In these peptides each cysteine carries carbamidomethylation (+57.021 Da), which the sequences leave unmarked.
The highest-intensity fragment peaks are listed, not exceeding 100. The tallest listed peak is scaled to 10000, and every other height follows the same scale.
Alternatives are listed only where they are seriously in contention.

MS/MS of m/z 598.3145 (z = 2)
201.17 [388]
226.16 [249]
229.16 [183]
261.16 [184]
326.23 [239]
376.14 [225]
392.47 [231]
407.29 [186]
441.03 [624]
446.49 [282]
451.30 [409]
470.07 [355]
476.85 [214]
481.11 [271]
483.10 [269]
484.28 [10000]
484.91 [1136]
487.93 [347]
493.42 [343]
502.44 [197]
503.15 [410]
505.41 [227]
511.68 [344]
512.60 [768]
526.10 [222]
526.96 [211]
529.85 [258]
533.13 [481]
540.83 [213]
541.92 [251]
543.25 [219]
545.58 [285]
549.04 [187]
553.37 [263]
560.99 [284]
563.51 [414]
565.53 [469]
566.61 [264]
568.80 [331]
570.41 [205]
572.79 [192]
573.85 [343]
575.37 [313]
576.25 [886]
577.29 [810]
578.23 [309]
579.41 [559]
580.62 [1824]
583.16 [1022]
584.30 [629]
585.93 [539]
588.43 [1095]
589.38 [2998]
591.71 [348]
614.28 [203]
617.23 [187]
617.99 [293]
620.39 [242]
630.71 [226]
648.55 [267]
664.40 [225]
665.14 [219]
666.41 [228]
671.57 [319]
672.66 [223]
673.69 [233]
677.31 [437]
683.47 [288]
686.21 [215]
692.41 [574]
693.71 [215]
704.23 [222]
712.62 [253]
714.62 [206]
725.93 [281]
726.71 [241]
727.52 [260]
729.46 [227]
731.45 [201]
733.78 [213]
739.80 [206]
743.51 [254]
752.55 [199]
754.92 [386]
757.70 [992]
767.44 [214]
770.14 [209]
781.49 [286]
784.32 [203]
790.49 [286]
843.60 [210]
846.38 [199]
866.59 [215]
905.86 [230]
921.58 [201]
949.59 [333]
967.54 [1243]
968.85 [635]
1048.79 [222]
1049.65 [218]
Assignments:
692.41 → y_6
967.54 → y_8
484.28 → y_8++
229.16 → b_2
588.43 → y_5-NH3
201.17 → a_2
589.38 → prec-H2O++
Peptide call: MPKFSM[Oxidation]PTLK (uncertain) or DLPIYTTSASK (outside chance)
Precursor neutral mass: 1194.614 Da

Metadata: organism=Mus musculus. The sample: strain: 4T1; material: extracellular vesicles; treatment: paclitaxel; time: 72 h; medium: EV-depleted medium with 5% FBS. Measurements were performed with LTQ Orbitrap Elite as the instrument. MS2 resolution: low (0.5 m/z tolerance).